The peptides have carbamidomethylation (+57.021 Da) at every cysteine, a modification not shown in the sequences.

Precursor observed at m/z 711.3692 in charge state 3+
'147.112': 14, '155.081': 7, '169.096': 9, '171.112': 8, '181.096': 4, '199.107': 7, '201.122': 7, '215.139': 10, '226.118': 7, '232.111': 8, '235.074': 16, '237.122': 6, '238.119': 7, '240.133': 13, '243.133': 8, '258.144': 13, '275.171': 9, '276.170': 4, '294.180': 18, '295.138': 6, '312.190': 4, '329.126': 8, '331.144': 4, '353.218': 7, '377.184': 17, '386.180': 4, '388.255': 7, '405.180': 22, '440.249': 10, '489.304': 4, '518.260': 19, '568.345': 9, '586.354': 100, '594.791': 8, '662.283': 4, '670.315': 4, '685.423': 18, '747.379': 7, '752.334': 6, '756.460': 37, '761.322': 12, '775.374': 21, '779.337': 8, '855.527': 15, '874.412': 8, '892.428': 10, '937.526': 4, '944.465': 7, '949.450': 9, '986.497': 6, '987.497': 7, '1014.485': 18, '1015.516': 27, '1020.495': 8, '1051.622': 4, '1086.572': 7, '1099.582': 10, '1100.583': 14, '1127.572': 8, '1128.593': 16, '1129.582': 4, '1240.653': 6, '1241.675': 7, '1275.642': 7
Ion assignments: 147.11: y1, 155.08: internal-GP, 169.10: internal-PA, 171.11: internal-GI, 181.10: internal-PT-H2O, 199.11: internal-PT, 215.14: internal-TI, 226.12: internal-GPA, 235.07: b2, 258.14: y2-NH3, 275.17: y2, 294.18: internal-PTL-H2O, 312.19: internal-PTL, 329.13: internal-PAC, 331.14: internal-ACV, 377.18: a4, 388.26: y3, 405.18: b4, 440.25: internal-PTLQ, 489.30: y4, 518.26: b5, 568.35: y5-H2O, 586.35: y5, 685.42: y6, 756.46: y7, 779.34: b7, 855.53: y8, 874.41: b8-H2O, 892.43: b8, 949.45: b9
Best candidate: M(ox)SGIICTIGPACVAVPTLQK
Confidence: 99%
Mods: oxidation on M1; Backbone bonds with an ion: 14 of 19; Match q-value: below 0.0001; Protein's organism: Mytilus edulis; Order not fixed by the main ion series: M1-S2, G3-I4, C6-T7, P10-C12

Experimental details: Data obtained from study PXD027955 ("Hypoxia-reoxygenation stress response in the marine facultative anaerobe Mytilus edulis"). This sample is of Mytilus edulis origin. Recorded for this sample: material: digestive gland mitochondria; extract: phosphoprotein enrichment; treatment: normoxic control. The digesting enzyme was trypsin. Which instrument? Q Exactive.